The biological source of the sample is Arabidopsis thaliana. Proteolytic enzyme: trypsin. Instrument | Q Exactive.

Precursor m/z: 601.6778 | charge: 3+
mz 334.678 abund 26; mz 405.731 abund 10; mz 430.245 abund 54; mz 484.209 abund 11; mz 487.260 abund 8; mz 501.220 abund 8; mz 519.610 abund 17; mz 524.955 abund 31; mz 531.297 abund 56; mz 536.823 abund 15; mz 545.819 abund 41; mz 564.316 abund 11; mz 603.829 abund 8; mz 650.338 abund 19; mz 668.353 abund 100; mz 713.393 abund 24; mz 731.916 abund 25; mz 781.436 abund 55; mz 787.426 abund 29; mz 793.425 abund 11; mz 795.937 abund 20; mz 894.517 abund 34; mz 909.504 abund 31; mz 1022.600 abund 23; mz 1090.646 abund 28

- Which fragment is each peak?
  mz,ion
430.245,y4
531.297,y5 +T
668.353,y6 +H
334.678,y6²⁺
781.436,y7 +L
894.517,y8 +I
1090.646,y10 +PV
545.819,y10²⁺
731.916,y13²⁺ +KED
795.937,y14²⁺ +Q
713.393,b6
405.731,b7²⁺ +P
909.504,b8 +V
1022.600,b9 +I
650.338,y6-H2O
536.823,y10-H2O²⁺
787.426,y14-NH3²⁺
793.425,b7-NH3

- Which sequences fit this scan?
  LVQKEDPVILHTPTGR, 0.99

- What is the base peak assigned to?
  At m/z 668.353 the ion is y6, which denotes the last 6 residues (HTPTGR), charge 1+.

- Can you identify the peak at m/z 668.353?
  m/z 668.353 is due to y6, that is, the last 6 residues (HTPTGR), charge 1+.